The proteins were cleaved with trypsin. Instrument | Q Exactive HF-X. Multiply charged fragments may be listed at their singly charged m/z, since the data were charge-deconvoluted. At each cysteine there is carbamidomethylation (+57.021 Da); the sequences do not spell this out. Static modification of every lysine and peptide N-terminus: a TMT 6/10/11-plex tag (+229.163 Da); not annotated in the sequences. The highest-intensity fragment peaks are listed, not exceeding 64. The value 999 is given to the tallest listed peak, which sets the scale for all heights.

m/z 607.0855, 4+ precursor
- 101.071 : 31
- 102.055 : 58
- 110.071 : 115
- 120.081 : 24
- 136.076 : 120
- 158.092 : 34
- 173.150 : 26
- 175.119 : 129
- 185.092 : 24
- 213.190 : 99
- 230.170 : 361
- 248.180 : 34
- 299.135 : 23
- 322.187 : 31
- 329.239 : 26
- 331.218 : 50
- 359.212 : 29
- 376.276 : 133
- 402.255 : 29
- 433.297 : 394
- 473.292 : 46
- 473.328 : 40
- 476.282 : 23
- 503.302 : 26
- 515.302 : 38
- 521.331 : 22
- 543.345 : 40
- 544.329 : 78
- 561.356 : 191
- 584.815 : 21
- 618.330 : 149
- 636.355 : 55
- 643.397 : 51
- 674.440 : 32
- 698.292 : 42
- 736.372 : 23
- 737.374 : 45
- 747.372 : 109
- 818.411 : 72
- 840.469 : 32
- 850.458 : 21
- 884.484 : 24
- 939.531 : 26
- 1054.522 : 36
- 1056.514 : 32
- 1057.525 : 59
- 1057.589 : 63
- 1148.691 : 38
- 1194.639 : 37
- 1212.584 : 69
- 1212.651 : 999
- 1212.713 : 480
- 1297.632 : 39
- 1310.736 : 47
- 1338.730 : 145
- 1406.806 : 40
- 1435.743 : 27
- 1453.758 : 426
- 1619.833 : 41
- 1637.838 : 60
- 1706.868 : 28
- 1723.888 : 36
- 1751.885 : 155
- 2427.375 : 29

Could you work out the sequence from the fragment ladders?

At charge 4+, a precursor m/z of 607.0855 gives a neutral mass of 2424.313 Da.

From a start of water plus a proton (19.018), the y ions read from the C-terminal end:
y1 376.276: +357.258 = K(+229.16)
y2 433.297: +57.021 = G
y3 561.356: +128.059 = Q
y4 674.440: +113.084 = L/I
Gap between the last y ion and the whole peptide (MH+): 1750.88 = a stretch that the mass alone does not identify

b series, read from the N-terminus, starting from a proton (1.007):
b1 331.218: +330.211 = T with the terminal +229.16
b2 402.255: +71.037 = A
b3 503.302: +101.047 = T
b4 618.330: +115.028 = D
b5 747.372: +129.042 = E
b6 818.411: +71.039 = A
b8 1338.730: +520.319 = possibly K(+229.16) + Y
b9 1453.758: +115.028 = D
b11 1637.838: +184.080 = possibly P + S
b12 1751.885: +114.047 = N

So far the sequence reads TATDEA{520.319}D{184.080}NLQGK, with masses in place of the unread parts. Each L may be isoleucine.

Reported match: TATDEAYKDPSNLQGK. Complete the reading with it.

The gap of 520.319 is YK(+229.16), calculated 520.321.
The gap of 184.080 is PS, calculated 184.085.
Its calculated mass is 2424.311 Da, and the precursor gives 2424.313.

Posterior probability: 0.99
What each peak is:
101.071: Q immonium
102.055: E immonium
136.076: Y immonium
230.170: whole tag
299.135: internal-PSN
331.218: b1
376.276: y1
402.255: b2
433.297: y2
503.302: b3
543.345: y3-H2O
544.329: y3-NH3
561.356: y3
618.330: b4
636.355: internal-YKD
674.440: y4
747.372: b5
818.411: b6
1310.736: a8
1338.730: b8
1435.743: b9-H2O
1453.758: b9
1619.833: b11-H2O
1637.838: b11
1723.888: a12
1751.885: b12